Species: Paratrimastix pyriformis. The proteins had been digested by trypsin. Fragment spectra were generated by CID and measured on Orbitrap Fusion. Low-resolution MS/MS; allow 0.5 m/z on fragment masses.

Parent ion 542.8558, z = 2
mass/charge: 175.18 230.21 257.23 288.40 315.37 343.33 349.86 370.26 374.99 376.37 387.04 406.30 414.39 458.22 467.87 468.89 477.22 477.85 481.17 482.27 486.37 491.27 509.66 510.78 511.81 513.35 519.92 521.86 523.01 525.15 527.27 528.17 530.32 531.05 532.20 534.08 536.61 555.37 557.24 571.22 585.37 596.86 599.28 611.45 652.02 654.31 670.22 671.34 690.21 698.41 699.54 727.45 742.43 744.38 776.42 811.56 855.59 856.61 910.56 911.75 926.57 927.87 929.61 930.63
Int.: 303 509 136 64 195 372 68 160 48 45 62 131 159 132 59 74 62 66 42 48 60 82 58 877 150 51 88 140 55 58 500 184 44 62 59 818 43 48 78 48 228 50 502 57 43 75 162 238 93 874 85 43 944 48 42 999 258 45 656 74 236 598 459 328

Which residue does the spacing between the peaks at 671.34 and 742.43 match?
Spacing 71.09 -> alanine (A), residue mass 71.04.

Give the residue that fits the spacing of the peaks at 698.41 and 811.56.
Gap: 113.15 | Match: leucine or isoleucine (L/I) | Residue mass: 113.08

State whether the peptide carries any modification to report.
Reportable modification: yes; a TMT 6/10/11-plex tag on the N-terminus.

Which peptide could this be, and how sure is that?
[TMT6plex]-IANAVLVR
Probability correct: 99%

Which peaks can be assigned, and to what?
175.18: y1 | 257.23: y2-NH3 | 315.37: a1 | 343.33: b1 | 370.26: y3-NH3 | 414.39: b2 | 486.37: y4 | 534.08: prec-H2O(2+) | 557.24: y5 | 599.28: b4 | 654.31: y6-NH3 | 671.34: y6 | 698.41: b5 | 699.54: b5 M+1 | 742.43: y7 | 811.56: b6 | 910.56: b7 | 911.75: b7 M+1

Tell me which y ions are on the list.
y1, y4, y5, y6 and y7.

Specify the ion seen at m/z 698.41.
The ion b5 gives the peak at m/z 698.41; it corresponds to the first 5 residues (IANAV), charge 1+.

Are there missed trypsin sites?
None present.